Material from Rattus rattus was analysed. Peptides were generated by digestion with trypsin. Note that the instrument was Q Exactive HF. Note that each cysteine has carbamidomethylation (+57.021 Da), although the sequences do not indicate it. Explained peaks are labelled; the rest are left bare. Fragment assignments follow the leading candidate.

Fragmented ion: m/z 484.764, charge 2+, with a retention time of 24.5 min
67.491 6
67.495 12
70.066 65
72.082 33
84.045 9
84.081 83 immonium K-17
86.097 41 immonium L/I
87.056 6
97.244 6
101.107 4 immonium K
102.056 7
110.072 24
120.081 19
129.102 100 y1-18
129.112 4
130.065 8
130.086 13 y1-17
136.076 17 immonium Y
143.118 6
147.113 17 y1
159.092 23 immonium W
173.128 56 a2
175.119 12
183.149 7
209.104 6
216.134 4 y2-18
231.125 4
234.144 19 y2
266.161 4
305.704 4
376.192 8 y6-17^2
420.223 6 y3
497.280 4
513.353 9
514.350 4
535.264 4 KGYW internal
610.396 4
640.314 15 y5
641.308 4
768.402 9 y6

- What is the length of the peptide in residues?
  Its length is 8 residues.

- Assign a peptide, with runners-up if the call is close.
  SLKGYWSK, 98%